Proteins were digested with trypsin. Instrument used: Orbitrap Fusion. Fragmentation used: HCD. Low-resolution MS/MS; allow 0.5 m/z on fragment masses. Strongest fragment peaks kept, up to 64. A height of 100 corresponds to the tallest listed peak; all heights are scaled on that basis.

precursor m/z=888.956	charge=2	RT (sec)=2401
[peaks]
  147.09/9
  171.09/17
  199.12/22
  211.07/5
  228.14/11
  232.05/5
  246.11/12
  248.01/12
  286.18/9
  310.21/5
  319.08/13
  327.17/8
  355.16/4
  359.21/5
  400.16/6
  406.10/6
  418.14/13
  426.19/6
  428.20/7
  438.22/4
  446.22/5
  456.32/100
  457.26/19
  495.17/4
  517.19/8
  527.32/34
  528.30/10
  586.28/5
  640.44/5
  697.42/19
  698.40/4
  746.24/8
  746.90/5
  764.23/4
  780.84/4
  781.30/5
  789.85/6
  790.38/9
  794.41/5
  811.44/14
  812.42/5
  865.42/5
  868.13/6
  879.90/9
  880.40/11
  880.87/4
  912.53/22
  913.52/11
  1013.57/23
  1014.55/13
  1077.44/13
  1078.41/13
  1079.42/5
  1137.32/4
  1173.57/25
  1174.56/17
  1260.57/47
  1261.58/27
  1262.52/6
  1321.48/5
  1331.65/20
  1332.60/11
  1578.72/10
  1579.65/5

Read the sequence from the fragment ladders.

Precursor: m/z 888.956; charge: 2+; neutral mass: 1775.897 Da.

Start at 19.018 (water plus a proton) and follow the y series from the C-terminus:
y1 147.09: +128.07 = K/Q
y2 246.11: +99.02 = V
y3 359.21: +113.10 = L/I
y4 456.32: +97.11 = P
y5 527.32: +71.00 = A
y6 640.44: +113.12 = L/I
y7 697.42: +56.98 = G
y8 811.44: +114.02 = N
y9 912.53: +101.09 = T
y10 1013.57: +101.04 = T
y11 1173.57: +160.00 = C(+57.02)
y12 1260.57: +87.00 = S
y13 1331.65: +71.08 = A
y15 1578.72: +247.07 = maybe C(+57.02) + S; order not shown
Subtracting the last y ion from MH+: 198.18 = maybe P + T, or V + V; order not shown

b series read N-terminus first; origin at a proton (1.007):
b2 199.12: +198.11 = maybe P + T, or V + V; order not shown
b3 286.18: +87.06 = S
b4 446.22: +160.04 = C(+57.02)
b5 517.19: +70.97 = A
b7 764.23: +247.04 = maybe C(+57.02) + S; order not shown
b8 865.42: +101.19 = T
b ion 1137.32: +271.90 = an unassigned stretch
b ion 1321.48: +184.16 = maybe A + L/I, or P + S; order not shown

Sequence with mass gaps: (198.11 Da)SC[+57.0215]ASC[+57.0215]TTNGLAPLV(K/Q). Any L could be I.

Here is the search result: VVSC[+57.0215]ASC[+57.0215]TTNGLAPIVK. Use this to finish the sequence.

198.11: VV, 198.137 by calculation
Whole peptide: calculated 1775.891 Da, measured 1775.897.

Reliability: almost certain
Peak labels: y1 = 147.09, a2 = 171.09, b2 = 199.12, y2-H2O = 228.14, y2 = 246.11, b3 = 286.18, y3 = 359.21, a4 = 418.14, b4-H2O = 428.20, y4-H2O = 438.22, b4 = 446.22, y4 = 456.32, y4 isotope = 457.26, b5 = 517.19, y5 = 527.32, y5 isotope = 528.30, b6-H2O = 586.28, y6 = 640.44, y7 = 697.42, y7 isotope = 698.40, b7-H2O = 746.24, b7 = 764.23, y15-H2O²⁺ = 780.84, y15²⁺ = 790.38, y8-NH3 = 794.41, y8 = 811.44, y8 isotope = 812.42, b8 = 865.42, p-H2O²⁺ = 879.90, y9 = 912.53, y9 isotope = 913.52, y10 = 1013.57, y10 isotope = 1014.55, b11 = 1137.32, y11 = 1173.57, y11 isotope = 1174.56, y12 = 1260.57, y12 isotope = 1261.58, b13 = 1321.48, y13 = 1331.65, y13 isotope = 1332.60, y15 = 1578.72, y15 isotope = 1579.65